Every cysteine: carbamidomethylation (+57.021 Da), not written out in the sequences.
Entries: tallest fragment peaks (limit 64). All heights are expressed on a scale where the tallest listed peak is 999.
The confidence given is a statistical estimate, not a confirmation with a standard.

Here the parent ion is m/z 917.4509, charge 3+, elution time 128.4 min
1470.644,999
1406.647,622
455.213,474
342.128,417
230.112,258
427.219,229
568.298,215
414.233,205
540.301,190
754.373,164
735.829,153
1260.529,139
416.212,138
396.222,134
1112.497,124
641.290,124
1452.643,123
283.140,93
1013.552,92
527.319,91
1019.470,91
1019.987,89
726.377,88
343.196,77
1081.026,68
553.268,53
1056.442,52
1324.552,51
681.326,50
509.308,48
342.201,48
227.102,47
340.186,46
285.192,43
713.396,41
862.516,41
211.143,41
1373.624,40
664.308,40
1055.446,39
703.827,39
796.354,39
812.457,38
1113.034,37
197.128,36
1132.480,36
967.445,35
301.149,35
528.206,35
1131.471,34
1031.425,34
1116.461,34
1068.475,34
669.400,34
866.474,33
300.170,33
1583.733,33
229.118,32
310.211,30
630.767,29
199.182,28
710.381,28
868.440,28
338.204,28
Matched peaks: 283.140: internal-ATQ-H2O, 301.149: internal-ATQ, 340.186: internal-PLE, 342.128: internal-PED, 342.201: internal-DLI, 343.196: internal-TQI, 396.222: b4-H2O, 414.233: b4, 416.212: y4, 455.213: internal-PEDL, 509.308: b5-H2O, 527.319: b5, 528.206: internal-WPED, 553.268: y5, 568.298: internal-PEDLI, 630.767: y11++, 664.308: y6-NH3, 681.326: y6, 703.827: y13-CH4SO++, 713.396: b6, 735.829: y13++, 796.354: y7, 1019.470: y18++, 1112.497: y19++, 1131.471: y10, 1132.480: y10 M+1, 1260.529: y11, 1406.647: y13-CH4SO, 1452.643: y13-H2O, 1470.644: y13, 1583.733: y14
Ranking:
* LATQIWPEDLIPLETSM(ox)DQHGPDK, confident
Formula: C121H188N30O41S
Theoretical neutral mass: 2749.3269 Da
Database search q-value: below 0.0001
Protein match: POLG (MEDL_34641, A0A8S3SLJ1)
Taxon: Mytilus edulis

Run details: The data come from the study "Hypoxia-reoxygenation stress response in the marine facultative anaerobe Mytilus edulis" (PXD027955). The specimen is from Mytilus edulis. Recorded for this sample: material: digestive gland mitochondria; extract: phosphoprotein enrichment; treatment: hypoxia-reoxygenation (10 min anoxia, 15 min reoxygenation). Protein cleavage by trypsin. Acquired on Q Exactive.